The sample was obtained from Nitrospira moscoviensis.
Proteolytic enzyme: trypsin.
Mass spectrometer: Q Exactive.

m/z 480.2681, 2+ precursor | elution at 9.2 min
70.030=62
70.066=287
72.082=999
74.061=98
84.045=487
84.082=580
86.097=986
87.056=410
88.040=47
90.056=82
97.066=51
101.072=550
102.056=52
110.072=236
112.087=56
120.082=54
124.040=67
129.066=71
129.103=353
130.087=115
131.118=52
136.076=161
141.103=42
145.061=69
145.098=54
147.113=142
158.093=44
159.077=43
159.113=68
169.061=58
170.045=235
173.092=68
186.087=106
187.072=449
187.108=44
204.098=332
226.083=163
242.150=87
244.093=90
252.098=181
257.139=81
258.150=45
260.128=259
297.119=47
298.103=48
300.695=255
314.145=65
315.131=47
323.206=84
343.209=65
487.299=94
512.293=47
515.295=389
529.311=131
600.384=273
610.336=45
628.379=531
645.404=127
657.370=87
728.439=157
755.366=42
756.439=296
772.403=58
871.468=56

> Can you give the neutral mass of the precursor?
958.522 Da, the result of (m/z minus 1.00728) times 2.

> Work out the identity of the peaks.
90.06 → y1
204.10 → y2
187.11 → b2
343.21 → b3
515.30 → b5
258.15 → b5 2+
628.38 → b6
756.44 → b7
186.09 → y2-H2O
187.07 → y2-NH3
314.15 → y3-H2O
315.13 → y3-NH3
159.11 → a2
487.30 → a5
600.38 → a6
728.44 → a7
72.08 → imm V
74.06 → imm T
84.05 → imm Q-NH3
86.10 → imm L/I
87.06 → imm N
101.07 → imm Q
112.09 → imm R-NH3

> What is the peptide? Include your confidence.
{"VSRTALQNA": 0.99}

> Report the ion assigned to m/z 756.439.
m/z 756.439 is b7: the first 7 residues (VSRTALQ), charge 1+.

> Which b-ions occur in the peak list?
b2, b3, b5, b6 and b7.

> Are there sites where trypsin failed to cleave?
Cleavage was missed after R3, for a total of 1.

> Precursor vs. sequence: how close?
Compared with the calculated m/z (480.2671), the error amounts to +2.1 ppm.